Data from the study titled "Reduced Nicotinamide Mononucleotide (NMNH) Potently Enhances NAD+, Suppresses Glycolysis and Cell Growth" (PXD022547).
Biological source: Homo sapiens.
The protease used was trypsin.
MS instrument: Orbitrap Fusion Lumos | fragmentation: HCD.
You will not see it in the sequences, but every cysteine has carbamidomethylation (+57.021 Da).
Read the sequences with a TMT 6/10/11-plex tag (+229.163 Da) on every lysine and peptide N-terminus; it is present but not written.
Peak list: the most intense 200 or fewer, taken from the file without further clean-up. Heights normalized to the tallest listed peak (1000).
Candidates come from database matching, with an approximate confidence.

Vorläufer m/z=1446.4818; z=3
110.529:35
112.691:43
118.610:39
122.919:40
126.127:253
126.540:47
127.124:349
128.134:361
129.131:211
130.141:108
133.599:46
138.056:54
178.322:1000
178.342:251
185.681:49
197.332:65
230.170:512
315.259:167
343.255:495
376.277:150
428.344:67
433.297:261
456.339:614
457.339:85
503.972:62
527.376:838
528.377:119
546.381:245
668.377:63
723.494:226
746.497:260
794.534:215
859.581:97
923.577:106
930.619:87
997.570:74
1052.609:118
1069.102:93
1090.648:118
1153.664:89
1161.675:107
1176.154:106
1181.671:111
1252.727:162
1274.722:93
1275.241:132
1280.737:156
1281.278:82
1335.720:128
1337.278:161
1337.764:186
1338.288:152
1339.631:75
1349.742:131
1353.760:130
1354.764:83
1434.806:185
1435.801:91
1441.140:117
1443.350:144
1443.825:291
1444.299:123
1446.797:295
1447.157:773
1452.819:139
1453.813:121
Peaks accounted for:
- 527.376: b3+
- 456.339: b2+
- 230.170: tag ion
- 343.255: b1+
- 128.134: tag reporter
- 127.124: tag reporter
- 433.297: y2+
- 746.497: y5+
- 126.127: tag reporter
- 546.381: y3+
- 723.494: b5+
- 794.534: b6+
- 129.131: tag reporter
- 1434.806: b12-H2O+
- 315.259: a1+
- 1337.278: y22++
- 376.277: y1+
- 1452.819: b12+
- 1349.742: y11+
- 1353.760: b11+
- 1335.720: b11-H2O+
- 1453.813: b12+ M+1
- 528.377: b3+ M+1
- 1052.609: b8+
- 1090.648: y8+
- 1181.671: b9+
- 130.141: tag reporter
- 1161.675: y9+
- 923.577: b7+
- 859.581: y6+
- 1274.722: b20++
- 1435.801: b12-H2O+ M+1
- 1153.664: a9+
- 930.619: y7+
- 457.339: b2+ M+1
- 1354.764: b11+ M+1
- 428.344: a2+
Match: LIAPVAEEEATVPN[Deamidated]NKITVVGVGQVGMACAISILGK
Confidence: likely
Other candidates: LIAPVAEEEATVPNN[Deamidated]KITVVGVGQVGMACAISILGK, unlikely
Organism: Homo sapiens | Observed mass: 4336.424 Da